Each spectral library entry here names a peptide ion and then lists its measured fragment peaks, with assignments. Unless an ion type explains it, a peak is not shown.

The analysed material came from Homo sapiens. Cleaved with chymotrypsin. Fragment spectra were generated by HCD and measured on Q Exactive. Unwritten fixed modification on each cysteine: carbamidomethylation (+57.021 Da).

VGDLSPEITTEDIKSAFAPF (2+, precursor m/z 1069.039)
```text
169.097: 6 (internal-AP)
201.123: 5 (internal-LS)
227.102: 11 (internal-PE)
263.139: 100 (y2)
272.124: 23 (b3)
314.134: 8 (internal-SPE)
334.176: 13 (y3)
340.186: 11 (internal-PEI)
357.213: 8 (internal-DIK)
373.171: 6 (internal-GDLS)
377.181: 4 (internal-SAFA)
427.219: 6 (internal-LSPE)
444.245: 6 (a5)
454.229: 10 (b5-H2O)
472.240: 13 (b5)
698.335: 5 (b7)
767.408: 7 (y7)
811.418: 7 (b8)
880.490: 4 (y8)
995.515: 4 (y9)
1225.610: 4 (y11)
1326.660: 9 (y12)
1665.840: 15 (y15)
1874.944: 6 (b18)
```
Probability correct: 90%
Other possibilities: VGDSLPEITTEDIKSAFAPF, 10%